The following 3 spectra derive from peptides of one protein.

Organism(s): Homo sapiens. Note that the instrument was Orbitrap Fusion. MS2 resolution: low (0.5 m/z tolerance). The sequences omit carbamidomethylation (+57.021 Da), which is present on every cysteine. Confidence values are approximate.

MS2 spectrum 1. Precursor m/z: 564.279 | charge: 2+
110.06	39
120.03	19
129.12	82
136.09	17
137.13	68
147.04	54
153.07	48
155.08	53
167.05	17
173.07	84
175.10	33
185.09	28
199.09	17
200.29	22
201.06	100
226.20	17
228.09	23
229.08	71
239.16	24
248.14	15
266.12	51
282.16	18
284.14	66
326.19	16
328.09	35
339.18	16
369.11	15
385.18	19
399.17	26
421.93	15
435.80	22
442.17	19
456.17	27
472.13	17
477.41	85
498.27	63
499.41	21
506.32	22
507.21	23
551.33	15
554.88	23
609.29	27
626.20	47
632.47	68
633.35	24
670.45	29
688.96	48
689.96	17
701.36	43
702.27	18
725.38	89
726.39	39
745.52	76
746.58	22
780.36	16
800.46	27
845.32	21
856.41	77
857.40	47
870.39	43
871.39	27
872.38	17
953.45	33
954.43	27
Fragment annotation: 155.08 = y1 +K[Label:13C(6)15N(2)]; 284.14 = y2 +E; 399.17 = y3 +D; 498.27 = y4 +V; 626.20 = y5 +Q; 725.38 = y6 +V; 856.41 = y7 +M; 953.45 = y8 +P; 477.41 = y8^2; 175.10 = b2 +SS; 137.13 = y1-18; 609.29 = y5-17; 385.18 = b4-18; 147.04 = a2; 499.41 = y4 isotope; 726.39 = y6 isotope; 857.40 = y7 isotope
Sequences that fit:
1. SSPMVQVDEK[Label:13C(6)15N(2)] (firm)

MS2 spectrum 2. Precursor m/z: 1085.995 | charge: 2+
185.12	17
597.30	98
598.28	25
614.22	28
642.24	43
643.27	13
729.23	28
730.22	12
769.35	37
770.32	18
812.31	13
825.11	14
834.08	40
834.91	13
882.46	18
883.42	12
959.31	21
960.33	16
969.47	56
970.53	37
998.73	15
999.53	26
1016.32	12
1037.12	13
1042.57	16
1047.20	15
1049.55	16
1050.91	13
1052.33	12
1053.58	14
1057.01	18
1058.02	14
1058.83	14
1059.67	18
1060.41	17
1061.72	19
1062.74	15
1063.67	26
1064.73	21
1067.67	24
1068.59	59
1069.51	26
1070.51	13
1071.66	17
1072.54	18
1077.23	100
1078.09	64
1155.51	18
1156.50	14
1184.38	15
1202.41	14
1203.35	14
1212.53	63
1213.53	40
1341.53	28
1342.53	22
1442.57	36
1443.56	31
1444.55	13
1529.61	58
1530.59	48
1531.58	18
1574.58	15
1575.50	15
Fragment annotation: 185.12 = y1 +R[Label:13C(6)15N(4)]; 597.30 = y5; 769.35 = y7 +GD; 882.46 = y8 +L; 969.47 = y9 +S; 1068.59 = y10 +V; 1155.51 = y11 +S; 1212.53 = y12 +G; 1341.53 = y13 +E; 1442.57 = y14 +T; 1529.61 = y15 +S; 834.08 = y16^2 +H; 1042.57 = y21^2; 642.24 = b7; 729.23 = b8 +S; 959.31 = b10 +TE; 1016.32 = b11 +G; 1202.41 = b13 +SV; 1574.58 = b17; 812.31 = b9-18; 1184.38 = b13-18; 614.22 = a7; 1077.23 = precursor-18^2; 598.28 = y5 isotope; 643.27 = b7 isotope; 730.22 = b8 isotope; 770.32 = y7 isotope; 883.42 = y8 isotope; 960.33 = b10 isotope; 970.53 = y9 isotope; 1069.51 = y10 isotope; 1156.50 = y11 isotope; 1213.53 = y12 isotope; 1342.53 = y13 isotope; 1443.56 = y14 isotope; 1530.59 = y15 isotope; 1575.50 = b17 isotope
Sequences that fit:
1. SSGGSEHSTEGSVSLGDGQLNR[Label:13C(6)15N(4)] (firm)

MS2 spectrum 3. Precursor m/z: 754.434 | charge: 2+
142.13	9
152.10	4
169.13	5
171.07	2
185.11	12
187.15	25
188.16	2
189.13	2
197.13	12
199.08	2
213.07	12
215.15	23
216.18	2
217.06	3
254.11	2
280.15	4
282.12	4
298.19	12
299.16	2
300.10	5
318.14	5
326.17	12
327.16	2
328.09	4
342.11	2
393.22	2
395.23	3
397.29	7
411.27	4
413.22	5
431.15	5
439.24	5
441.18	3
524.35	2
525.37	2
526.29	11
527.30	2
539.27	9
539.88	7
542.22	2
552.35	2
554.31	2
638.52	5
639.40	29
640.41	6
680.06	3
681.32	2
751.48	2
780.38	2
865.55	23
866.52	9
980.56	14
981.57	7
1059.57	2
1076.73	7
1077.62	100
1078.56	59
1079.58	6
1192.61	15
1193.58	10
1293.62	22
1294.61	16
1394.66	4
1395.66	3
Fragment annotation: 185.11 = y1 +R[Label:13C(6)15N(4)]; 397.29 = y3 +VL; 526.29 = y4 +E; 639.40 = y5 +L; 865.55 = y7 +LI; 980.56 = y8 +D; 1077.62 = y9 +P; 539.27 = y9^2; 1192.61 = y10 +D; 1293.62 = y11 +T; 1394.66 = y12 +T; 215.15 = b2 +LT; 431.15 = b4 +TD; 280.15 = y2-18; 1059.57 = y9-18; 197.13 = b2-18; 413.22 = b4-18; 187.15 = a2; 298.19 = y2 or b3-18; 527.30 = y4 isotope; 640.41 = y5 isotope; 866.52 = y7 isotope; 981.57 = y8 isotope; 1078.56 = y9 isotope; 1193.58 = y10 isotope; 1294.61 = y11 isotope; 1395.66 = y12 isotope
Sequences that fit:
1. LTTDPDLILEVLR[Label:13C(6)15N(4)] (firm)

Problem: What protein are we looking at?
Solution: La-related protein 4 (LARP4, Q71RC2).

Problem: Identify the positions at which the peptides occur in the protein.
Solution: LTTDPDLILEVLR (166-178), SSPMVQVDEK (179-188), SSGGSEHSTEGSVSLGDGQLNR (381-402).

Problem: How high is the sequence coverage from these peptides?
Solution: Out of 724 residues, 45; that is 6%.